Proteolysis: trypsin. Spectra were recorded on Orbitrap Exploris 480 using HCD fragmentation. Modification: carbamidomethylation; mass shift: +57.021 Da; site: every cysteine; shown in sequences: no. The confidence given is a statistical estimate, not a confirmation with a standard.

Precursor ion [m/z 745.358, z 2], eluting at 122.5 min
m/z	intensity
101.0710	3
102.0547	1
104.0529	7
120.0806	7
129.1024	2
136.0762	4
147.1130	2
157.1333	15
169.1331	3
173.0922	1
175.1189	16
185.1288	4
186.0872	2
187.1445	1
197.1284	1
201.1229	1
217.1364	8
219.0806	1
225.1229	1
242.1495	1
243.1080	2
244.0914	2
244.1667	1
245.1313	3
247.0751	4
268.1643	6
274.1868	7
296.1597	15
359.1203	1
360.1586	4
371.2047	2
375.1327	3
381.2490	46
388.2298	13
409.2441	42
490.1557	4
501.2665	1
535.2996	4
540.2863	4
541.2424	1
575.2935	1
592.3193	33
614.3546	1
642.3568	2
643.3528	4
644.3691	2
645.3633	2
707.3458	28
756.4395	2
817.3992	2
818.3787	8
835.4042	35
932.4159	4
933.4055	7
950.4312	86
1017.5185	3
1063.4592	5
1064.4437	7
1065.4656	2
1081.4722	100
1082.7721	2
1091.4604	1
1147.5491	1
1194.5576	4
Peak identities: [(175.12, "y1 +R"), (274.19, "y2 +V"), (388.23, "y3 +N"), (535.30, "y4 +F"), (592.32, "y5 +G"), (707.35, "y6 +D"), (835.40, "y7 +Q"), (950.43, "y8 +D"), (1081.47, "y9 +M"), (541.24, "y9^2+"), (1194.56, "y10 +I"), (225.12, "b2 +[-17.0265]-QL"), (296.16, "b3 +A"), (409.24, "b4 +I"), (540.29, "b5 +M"), (371.20, "y3-17"), (575.29, "y5-17"), (817.40, "y7-18"), (818.38, "y7-17"), (932.42, "y8-18"), (933.41, "y8-17"), (1063.46, "y9-18"), (1064.44, "y9-17"), (197.13, "a2"), (268.16, "a3"), (381.25, "a4"), (157.13, "internal LA-28"), (185.13, "internal LA"), (217.14, "internal IM-28"), (219.08, "internal MD-28"), (244.09, "internal DQ"), (245.13, "internal IM"), (247.08, "internal MD"), (359.12, "internal DQD"), (360.16, "internal IMD"), (375.13, "internal MDQ"), (490.16, "internal MDQD"), (101.07, "immonium Q"), (104.05, "immonium M"), (120.08, "immonium F")]
Peptide: [-17.0265]-QLAIMDQDGFNVR
Confidence: firm
Other candidates: n/a
Modifications: cyclisation to pyroglutamate on the N-terminus
Matched intensity: 92%
Cleavages seen: 11 of 12
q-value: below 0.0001